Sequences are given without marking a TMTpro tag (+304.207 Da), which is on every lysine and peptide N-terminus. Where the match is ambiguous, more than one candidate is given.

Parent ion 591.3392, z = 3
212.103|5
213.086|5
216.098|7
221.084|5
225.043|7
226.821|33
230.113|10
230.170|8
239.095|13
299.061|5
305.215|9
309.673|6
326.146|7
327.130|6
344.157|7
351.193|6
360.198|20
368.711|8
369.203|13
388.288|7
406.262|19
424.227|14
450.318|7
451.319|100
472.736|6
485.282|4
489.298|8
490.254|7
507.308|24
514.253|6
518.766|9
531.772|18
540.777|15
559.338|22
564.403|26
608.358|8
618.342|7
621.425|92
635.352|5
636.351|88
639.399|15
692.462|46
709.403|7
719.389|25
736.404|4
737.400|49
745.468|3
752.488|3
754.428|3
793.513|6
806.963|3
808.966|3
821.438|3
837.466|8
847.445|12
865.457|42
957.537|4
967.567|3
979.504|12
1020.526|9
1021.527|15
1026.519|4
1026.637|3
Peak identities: {"y1": 451.319, "y2": 564.403, "y3": 621.425, "y4": 692.462, "y5": 793.513, "b1": 406.262, "b2": 507.308, "b3": 636.351, "b4": 737.400, "b5": 865.457, "b6": 979.504, "b2-H2O": 489.298, "b3-H2O": 618.342, "b4-H2O": 719.389, "b5-H2O": 847.445, "a3": 608.358, "a4": 709.403, "a5": 837.466, "internal-TQ-H2O": 212.103, "internal-NT": 216.098, "internal-TQ": 230.113, "internal-TQN-H2O": 326.146, "internal-TQN": 344.157, "cleaved tag": 305.215}
ID: TTETQNTAGLK [99%]
Modifications: only the fixed ones
Precursor error: -0.8 ppm
Cleavages seen: 10 of 10
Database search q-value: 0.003
Protein: Large ribosomal subunit protein uL3 (rplC, Q6MJ15)
Protein's organism: Bdellovibrio bacteriovorus
Measured neutral mass: 1770.996 Da
Residues whose order the peaks leave open: none

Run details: Digestion: trypsin. MS instrument: Orbitrap Fusion Lumos.